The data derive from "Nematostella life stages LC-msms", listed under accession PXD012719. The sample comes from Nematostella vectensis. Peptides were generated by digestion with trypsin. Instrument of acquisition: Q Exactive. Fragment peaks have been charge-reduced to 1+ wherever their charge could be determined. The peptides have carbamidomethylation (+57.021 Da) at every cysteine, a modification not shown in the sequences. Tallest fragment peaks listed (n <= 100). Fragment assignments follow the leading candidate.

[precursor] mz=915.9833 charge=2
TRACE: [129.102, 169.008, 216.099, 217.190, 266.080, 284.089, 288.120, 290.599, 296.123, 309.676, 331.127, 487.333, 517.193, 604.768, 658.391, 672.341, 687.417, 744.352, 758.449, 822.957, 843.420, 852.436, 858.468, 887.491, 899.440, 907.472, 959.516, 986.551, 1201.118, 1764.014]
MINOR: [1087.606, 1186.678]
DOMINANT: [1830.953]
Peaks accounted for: y4+ 487.333; y6+ 687.417; y7+ 758.449; y8+ 887.491; y9+ 986.551; y10+ 1087.606; y11+ 1186.678; y15++ 822.957; y16++ 858.468; b3+ 288.120; b5+ 517.193; b7+ 744.352; y1-H2O+ 129.102; precursor-NH3++ 907.472; precursor+ 1830.953; internal TND 331.127
Proposed sequence: DATNDKVTVEAAEAIRK [0.99]
Formula: C76H131N23O29 | Intensity explained: 87% | Cleavages seen: 11 of 16 | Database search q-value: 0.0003 | Measured neutral mass: 1829.952 Da